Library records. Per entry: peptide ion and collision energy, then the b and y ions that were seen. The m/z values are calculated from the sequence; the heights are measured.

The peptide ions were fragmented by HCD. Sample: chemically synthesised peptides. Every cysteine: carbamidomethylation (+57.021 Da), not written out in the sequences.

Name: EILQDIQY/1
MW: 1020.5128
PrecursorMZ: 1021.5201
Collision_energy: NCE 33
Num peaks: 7
182.081 3 y1
243.134 100 b2
310.140 29 y2
356.218 44 b3
484.277 18 b4
599.304 85 b5
712.388 12 b6

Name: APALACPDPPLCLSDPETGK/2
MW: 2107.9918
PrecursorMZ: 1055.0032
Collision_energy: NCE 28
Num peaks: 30
147.113 2 y1
169.097 6 b2
204.134 3 y2
240.134 14 b3
305.182 12 y3
353.218 28 b4
424.255 30 b5
531.277 64 y5
584.286 63 b6
646.304 3 y6
657.324 14 y12^2
681.339 2 b7
733.336 9 y7
763.364 8 y14^2
796.366 62 b8
843.379 27 y15^2
846.420 7 y8
935.440 3 y17^2
970.958 2 y18^2
990.471 11 b10
1006.451 10 y9
1019.485 8 y19^2
1103.555 3 b11
1216.588 9 y11
1313.641 100 y12
1376.670 3 b13
1428.667 3 y13
1525.720 42 y14
1578.729 9 b15
1685.751 9 y15

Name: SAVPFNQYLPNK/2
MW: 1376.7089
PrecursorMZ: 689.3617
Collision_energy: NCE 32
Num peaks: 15
147.113 8 y1
159.076 59 b2
258.145 18 b3
261.156 12 y2
355.198 1 b4
358.208 100 y3
471.293 20 y4
560.793 94 y9^2
610.327 9 y10^2
634.356 13 y5
762.414 10 y6
876.457 33 y7
1023.526 21 y8
1120.579 91 y9
1219.647 2 y10

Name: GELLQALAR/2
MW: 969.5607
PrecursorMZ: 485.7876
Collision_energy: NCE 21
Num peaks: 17
175.119 7 y1
187.071 32 b2
246.156 18 y2
279.672 5 y5^2
300.155 67 b3
336.214 10 y6^2
359.240 14 y3
392.756 40 y7^2
413.239 23 b4
430.277 48 y4
541.298 10 b5
558.336 100 y5
612.335 6 b6
671.420 65 y6
725.419 5 b7
784.504 29 y7
796.456 2 b8

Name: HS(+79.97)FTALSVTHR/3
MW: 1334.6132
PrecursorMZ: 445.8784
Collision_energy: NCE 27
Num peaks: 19
156.593 2 y2^2
175.119 18 y1
207.116 12 y3^2
256.651 7 y4^2
300.167 17 y5^2
305.065 5 b2
312.178 15 y2
356.709 7 y6^2
412.671 4 b7^2
413.226 77 y3
452.133 3 b3
512.294 38 y4
553.181 7 b4
599.326 100 y5
624.218 42 b5
712.410 12 y6
737.302 14 b6
783.447 2 y7
824.334 5 b7

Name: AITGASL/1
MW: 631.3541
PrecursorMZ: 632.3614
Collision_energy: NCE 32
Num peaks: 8
132.102 24 y1
185.128 59 b2
219.134 100 y2
290.171 25 y3
343.198 67 b4
414.235 36 b5
448.240 72 y5
501.267 30 b6

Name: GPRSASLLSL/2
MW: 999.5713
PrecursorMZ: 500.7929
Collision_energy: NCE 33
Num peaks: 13
132.102 29 y1
219.134 71 y2
311.183 2 b3
332.218 2 y3
335.188 3 b7^2
391.730 1 b8^2
398.215 1 b4
435.246 5 b9^2
469.252 3 b5
556.284 16 b6
669.368 100 b7
782.452 75 b8
869.484 14 b9

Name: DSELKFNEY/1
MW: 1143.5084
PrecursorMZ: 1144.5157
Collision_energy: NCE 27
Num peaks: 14
203.066 7 b2
311.124 2 y2
332.109 100 b3
425.167 3 y3
445.193 66 b4
572.235 6 y4
573.288 17 b5
700.330 63 y5
720.356 94 b6
813.414 27 y6
834.399 37 b7
942.457 5 y7
963.442 44 b8
1029.489 12 y8

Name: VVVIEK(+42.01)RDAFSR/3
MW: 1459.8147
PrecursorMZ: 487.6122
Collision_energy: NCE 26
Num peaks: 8
199.144 11 b2
298.213 2 b3
461.249 4 y7^2
480.257 2 y4
525.770 8 y8^2
582.312 23 y9^2
631.846 100 y10^2
681.380 16 y11^2

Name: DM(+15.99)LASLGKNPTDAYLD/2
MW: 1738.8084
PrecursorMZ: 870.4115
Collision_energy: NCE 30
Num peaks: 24
134.045 4 y1
247.129 37 y2
263.070 100 b2
376.154 74 b3
410.192 7 y3
447.191 40 b4
534.223 12 b5
572.787 8 b11^2
630.300 29 b12^2
647.307 12 b6
665.819 33 b13^2
704.328 6 b7
794.357 15 y7
832.423 5 b8
908.400 7 y8
946.466 20 b9
1093.516 17 y10
1144.567 6 b11
1206.600 12 y11
1259.594 4 b12
1293.632 17 y12
1330.631 21 b13
1364.669 6 y13
1493.694 9 b14

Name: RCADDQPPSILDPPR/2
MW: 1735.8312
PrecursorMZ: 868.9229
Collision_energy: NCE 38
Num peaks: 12
175.119 34 y1
272.172 4 y2
317.139 1 b2
369.224 100 y3
503.203 16 b4
618.230 44 b5
746.289 7 b6
991.557 2 y9
1119.616 3 y10
1140.510 1 b10
1253.594 2 b11
1368.621 35 b12

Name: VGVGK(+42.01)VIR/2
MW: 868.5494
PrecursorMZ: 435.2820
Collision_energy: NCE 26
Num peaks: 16
157.097 20 b2
175.119 8 y1
256.166 6 b3
279.192 2 y4^2
288.203 7 y2
307.703 5 y5^2
313.187 1 b4
357.237 24 y6^2
385.748 5 y7^2
387.271 13 y3
483.293 2 b5
557.377 11 y4
582.361 1 b6
614.398 100 y5
713.467 28 y6
770.488 83 y7